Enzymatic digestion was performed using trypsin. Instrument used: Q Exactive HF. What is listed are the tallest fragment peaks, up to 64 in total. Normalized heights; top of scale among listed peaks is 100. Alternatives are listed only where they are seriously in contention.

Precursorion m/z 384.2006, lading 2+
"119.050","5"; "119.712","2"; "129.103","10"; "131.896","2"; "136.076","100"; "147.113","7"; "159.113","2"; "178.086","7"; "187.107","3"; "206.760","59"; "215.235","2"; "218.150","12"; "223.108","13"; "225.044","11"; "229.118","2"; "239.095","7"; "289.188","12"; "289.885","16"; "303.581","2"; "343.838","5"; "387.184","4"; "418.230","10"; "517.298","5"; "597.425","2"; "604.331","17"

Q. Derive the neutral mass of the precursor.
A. From (m/z − 1.00728) × 2 we get 766.387 Da.

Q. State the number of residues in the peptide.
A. 7 amino acid residues.

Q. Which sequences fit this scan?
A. {"YSVEAAK": "99%"}

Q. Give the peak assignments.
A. 147.11: y1 +K, 218.15: y2 +A, 289.19: y3 +A, 418.23: y4 +E, 517.30: y5 +V, 604.33: y6 +S, 129.10: y1-H2O, 223.11: a2, 159.11: internal SV-CO, 187.11: internal SV, 229.12: internal VE, 136.08: imm Y

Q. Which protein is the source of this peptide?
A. Vitamin B12-dependent ribonucleoside-diphosphate reductase (rnr, E7FHX6), residues 1410 to 1416.

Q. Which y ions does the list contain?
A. y1, y2, y3, y4, y5 and y6.

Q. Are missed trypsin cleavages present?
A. Missed cleavages: none.